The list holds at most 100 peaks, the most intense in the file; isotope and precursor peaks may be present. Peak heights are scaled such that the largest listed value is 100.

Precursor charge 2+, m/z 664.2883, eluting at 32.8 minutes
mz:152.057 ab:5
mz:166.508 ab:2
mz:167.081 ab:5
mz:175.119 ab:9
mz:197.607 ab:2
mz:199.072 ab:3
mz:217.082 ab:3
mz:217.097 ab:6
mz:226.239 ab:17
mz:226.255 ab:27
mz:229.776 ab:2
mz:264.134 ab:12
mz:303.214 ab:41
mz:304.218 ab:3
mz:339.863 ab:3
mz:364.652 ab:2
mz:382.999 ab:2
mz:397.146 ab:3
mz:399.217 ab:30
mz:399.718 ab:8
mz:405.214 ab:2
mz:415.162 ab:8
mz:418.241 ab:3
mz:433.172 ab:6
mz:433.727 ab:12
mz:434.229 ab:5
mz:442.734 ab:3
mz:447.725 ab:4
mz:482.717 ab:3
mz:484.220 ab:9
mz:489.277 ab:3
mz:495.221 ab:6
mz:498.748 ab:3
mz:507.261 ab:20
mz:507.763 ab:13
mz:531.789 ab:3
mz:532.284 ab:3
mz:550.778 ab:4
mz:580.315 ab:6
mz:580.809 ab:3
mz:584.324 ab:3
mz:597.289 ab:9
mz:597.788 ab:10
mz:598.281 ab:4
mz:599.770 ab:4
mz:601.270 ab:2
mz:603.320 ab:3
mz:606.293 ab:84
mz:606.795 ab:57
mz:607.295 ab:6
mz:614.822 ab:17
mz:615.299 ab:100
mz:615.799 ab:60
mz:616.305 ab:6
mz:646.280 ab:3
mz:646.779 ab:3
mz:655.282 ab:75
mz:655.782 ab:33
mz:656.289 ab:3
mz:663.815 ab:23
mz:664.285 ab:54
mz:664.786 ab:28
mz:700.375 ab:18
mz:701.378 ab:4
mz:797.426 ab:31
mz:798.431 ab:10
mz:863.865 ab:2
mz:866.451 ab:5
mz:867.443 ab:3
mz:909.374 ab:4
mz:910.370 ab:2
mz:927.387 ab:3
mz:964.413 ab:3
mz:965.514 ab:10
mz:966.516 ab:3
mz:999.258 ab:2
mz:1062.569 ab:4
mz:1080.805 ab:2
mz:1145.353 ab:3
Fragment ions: 175.119: y(1) | 303.214: y(2) | 418.241: y(3) | 489.277: y(4) | 603.320: y(5) | 700.375: y(6) | 797.426: y(7) | 399.217: y(7)²⁺ | 482.717: y(8)²⁺ | 599.770: y(10)²⁺ | 217.082: b(2) | 866.451: y(8)-H3PO4 | 433.727: y(8)-H3PO4²⁺ | 507.261: y(9)-H3PO4²⁺ | 550.778: y(10)-H3PO4²⁺ | 199.072: b(2)-H2O | 433.172: b(4)-H3PO4 | 927.387: b(9)-H3PO4 | 615.299: precursor-H3PO4²⁺ | 655.282: precursor-H2O²⁺ | 664.285: precursor²⁺ | 495.221: int PPNAD | 304.218: y(2)+i | 399.718: y(7)²⁺+i | 434.229: y(8)-H3PO4²⁺+i | 507.763: y(9)-H3PO4²⁺+i | 615.799: precursor-H3PO4²⁺+i | 616.305: precursor-H3PO4²⁺+2i | 655.782: precursor-H2O²⁺+i | 656.289: precursor-H2O²⁺+2i | 664.786: precursor²⁺+i | 701.378: y(6)+i | 798.431: y(7)+i
Peptide call: ESFS[Phospho]PPNADKR
Estimated confidence: 99%
Elemental formula: C53H83N16O22P
Mass error: +1.1 ppm
Intensity explained: 61%
Bond coverage: 10 of 10
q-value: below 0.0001
Observed mass: 1326.562 Da

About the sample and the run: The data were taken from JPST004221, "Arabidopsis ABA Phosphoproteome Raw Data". The sample originates from Arabidopsis thaliana. The proteins had been digested by trypsin. Recorded with HCD fragmentation (instrument: Q Exactive).